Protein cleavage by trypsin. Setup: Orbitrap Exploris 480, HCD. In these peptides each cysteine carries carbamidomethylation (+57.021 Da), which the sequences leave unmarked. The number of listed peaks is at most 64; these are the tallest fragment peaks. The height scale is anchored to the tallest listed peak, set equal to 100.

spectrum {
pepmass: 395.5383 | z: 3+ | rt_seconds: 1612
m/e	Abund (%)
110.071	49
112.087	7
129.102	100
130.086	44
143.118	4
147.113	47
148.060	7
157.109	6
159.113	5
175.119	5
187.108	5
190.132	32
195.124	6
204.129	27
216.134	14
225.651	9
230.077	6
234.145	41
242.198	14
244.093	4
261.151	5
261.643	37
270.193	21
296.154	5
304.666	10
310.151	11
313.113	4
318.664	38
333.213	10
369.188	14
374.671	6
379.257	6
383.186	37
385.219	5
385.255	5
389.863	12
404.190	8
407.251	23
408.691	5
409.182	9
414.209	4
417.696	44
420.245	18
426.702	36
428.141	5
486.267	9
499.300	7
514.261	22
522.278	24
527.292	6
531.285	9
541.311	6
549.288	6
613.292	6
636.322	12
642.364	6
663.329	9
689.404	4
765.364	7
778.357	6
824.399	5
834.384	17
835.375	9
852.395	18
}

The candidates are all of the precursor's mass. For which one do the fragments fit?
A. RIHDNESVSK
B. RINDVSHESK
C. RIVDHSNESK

Answer: A

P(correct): 99%
Ions assigned:
147.113	y_1 +K
234.145	y_2 +S
333.213	y_3 +V
420.245	y_4 +S
549.288	y_5 +E
663.329	y_6 +N
778.357	y_7 +D
270.193	b_2 +RI
407.251	b_3 +H
204.129	b_3²⁺
522.278	b_4 +D
261.643	b_4²⁺
636.322	b_5 +N
318.664	b_5²⁺
765.364	b_6 +E
383.186	b_6²⁺
852.395	b_7 +S
426.702	b_7²⁺
129.102	y_1-H2O
130.086	y_1-NH3
216.134	y_2-H2O
195.124	b_3-H2O²⁺
310.151	b_5-NH3²⁺
374.671	b_6-NH3²⁺
834.384	b_7-H2O
835.375	b_7-NH3
417.696	b_7-H2O²⁺
242.198	a_2
379.257	a_3
824.399	a_7
389.863	precursor-NH3³⁺
159.113	internal-SV-CO
187.108	internal-SV
230.077	internal-DN
244.093	internal-NE
110.071	Imm-H
112.087	Imm-R-NH3